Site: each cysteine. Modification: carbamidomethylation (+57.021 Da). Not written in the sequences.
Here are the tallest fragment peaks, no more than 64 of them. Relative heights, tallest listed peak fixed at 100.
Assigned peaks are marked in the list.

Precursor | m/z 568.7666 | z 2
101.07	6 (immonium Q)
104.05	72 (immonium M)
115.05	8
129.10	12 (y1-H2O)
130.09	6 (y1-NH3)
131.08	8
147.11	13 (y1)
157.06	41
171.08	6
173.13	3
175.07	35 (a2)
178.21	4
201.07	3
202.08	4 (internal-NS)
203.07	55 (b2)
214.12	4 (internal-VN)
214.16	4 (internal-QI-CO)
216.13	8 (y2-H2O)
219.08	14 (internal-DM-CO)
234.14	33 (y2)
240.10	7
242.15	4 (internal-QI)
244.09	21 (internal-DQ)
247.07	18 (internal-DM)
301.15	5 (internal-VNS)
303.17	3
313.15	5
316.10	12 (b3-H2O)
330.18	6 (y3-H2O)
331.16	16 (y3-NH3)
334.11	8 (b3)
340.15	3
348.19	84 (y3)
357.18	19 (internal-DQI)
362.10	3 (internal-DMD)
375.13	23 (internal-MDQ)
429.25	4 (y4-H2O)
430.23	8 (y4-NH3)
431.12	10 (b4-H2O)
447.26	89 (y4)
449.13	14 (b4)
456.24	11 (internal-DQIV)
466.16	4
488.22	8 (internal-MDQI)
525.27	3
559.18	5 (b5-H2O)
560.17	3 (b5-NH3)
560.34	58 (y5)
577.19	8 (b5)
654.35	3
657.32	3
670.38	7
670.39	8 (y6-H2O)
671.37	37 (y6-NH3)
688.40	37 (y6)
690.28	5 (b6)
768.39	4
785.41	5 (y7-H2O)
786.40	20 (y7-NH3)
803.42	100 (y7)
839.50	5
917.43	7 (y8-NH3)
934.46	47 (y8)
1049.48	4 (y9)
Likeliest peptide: SDMDQIVNSK
Est. probability: 99%
Formula: C45H77N13O19S
Monoisotopic mass: 1135.5179 Da
Bonds covered: 9 of 9
Precursor neutral mass: 1135.519 Da

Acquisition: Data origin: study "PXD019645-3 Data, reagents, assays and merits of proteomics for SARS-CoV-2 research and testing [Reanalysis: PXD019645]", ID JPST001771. Experimental condition: material: cells. Peptides were produced with trypsin as the protease. The instrument was Orbitrap Fusion Lumos.